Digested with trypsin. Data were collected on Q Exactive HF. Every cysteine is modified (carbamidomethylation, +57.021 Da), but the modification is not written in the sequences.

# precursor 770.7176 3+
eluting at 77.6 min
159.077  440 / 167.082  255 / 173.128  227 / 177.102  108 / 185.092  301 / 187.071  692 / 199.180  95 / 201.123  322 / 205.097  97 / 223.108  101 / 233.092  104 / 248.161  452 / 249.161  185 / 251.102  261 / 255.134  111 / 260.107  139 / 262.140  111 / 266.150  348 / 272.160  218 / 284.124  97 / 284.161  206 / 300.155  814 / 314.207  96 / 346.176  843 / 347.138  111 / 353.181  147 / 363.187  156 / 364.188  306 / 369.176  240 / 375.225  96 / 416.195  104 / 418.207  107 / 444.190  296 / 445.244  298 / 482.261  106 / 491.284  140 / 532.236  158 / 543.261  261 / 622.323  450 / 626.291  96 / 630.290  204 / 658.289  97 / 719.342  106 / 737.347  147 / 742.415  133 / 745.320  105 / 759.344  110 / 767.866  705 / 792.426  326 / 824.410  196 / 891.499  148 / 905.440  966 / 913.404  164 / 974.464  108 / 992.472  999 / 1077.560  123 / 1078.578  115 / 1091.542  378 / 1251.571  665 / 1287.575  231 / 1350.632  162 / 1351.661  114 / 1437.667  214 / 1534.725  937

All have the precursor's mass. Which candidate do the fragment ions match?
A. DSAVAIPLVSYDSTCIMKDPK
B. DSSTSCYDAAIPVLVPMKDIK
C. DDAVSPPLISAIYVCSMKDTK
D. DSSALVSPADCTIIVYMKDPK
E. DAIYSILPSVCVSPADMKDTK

E

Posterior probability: 99%
Ion assignments: 248.161 (y2), 363.187 (y3), 491.284 (y4), 622.323 (y5), 737.347 (y6), 369.176 (y6++), 905.440 (y8), 992.472 (y9), 1091.542 (y10), 1251.571 (y11), 626.291 (y11++), 1350.632 (y12), 1437.667 (y13), 719.342 (y13++), 1534.725 (y14), 767.866 (y14++), 824.410 (y15++), 187.071 (b2), 300.155 (b3), 532.236 (b5-H2O), 159.077 (a2), 272.160 (a3), 167.082 (internal-PS-H2O), 173.128 (internal-SI-CO), 185.092 (internal-PS), 201.123 (internal-SI), 223.108 (internal-YS-CO), 233.092 (internal-YS-H2O), 251.102 (internal-YS), 260.107 (internal-VC), 266.150 (internal-PSV-H2O), 284.124 (internal-PAD), 284.161 (internal-PSV), 314.207 (internal-SIL), 346.176 (internal-IYS-H2O), 347.138 (internal-SVC), 364.188 (internal-IYS), 444.190 (internal-PSVC), 543.261 (internal-PSVCV), 630.290 (internal-PSVCVS), 658.289 (internal-PADMKD)